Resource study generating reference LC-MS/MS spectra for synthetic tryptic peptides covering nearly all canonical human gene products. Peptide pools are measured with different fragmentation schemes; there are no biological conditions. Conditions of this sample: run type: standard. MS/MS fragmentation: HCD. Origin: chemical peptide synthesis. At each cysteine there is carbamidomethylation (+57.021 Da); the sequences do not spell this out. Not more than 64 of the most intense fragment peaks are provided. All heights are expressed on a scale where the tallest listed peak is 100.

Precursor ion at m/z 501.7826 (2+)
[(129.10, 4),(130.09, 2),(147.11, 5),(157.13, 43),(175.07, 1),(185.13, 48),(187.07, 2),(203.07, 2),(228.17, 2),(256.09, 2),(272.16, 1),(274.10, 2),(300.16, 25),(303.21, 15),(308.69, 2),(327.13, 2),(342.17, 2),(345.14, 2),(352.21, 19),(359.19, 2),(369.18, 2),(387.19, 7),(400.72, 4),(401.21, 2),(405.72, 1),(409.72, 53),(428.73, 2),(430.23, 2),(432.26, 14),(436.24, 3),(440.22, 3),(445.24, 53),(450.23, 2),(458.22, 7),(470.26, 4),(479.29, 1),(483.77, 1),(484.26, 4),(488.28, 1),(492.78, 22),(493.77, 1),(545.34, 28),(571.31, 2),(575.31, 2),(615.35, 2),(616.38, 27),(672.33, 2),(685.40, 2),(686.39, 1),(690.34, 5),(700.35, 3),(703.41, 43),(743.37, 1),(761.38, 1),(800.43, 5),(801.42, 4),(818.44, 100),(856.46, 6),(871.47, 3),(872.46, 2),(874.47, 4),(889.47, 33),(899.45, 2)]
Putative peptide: LADSALERK
Est. probability: 0.99
Next best: -
Formula: C42H75N13O15
Monoisotopic mass: 1001.5506 Da
Precursor error: +0.1 ppm
Share of listed intensity explained: 93%
Backbone bonds with an ion: 8 of 8
Stretches of unproven order: none
Marked peaks:
mz,ion
147.11,y1+
303.21,y2+
432.26,y3+
545.34,y4+
616.38,y5+
308.69,y5++
703.41,y6+
352.21,y6++
818.44,y7+
409.72,y7++
889.47,y8+
445.24,y8++
185.13,b2+
300.16,b3+
387.19,b4+
458.22,b5+
571.31,b6+
700.35,b7+
856.46,b8+
428.73,b8++
129.10,y1-H2O+
130.09,y1-NH3+
685.40,y6-H2O+
800.43,y7-H2O+
400.72,y7-H2O++
401.21,y7-NH3++
871.47,y8-H2O+
436.24,y8-H2O++
369.18,b4-H2O+
440.22,b5-H2O+
157.13,a2+
272.16,a3+
359.19,a4+
430.23,a5+
492.78,precursor-H2O++
175.07,int(DS-CO)
187.07,int(AD)
203.07,int(DS)
256.09,int(ADS-H2O)
274.10,int(ADS)
345.14,int(ADSA)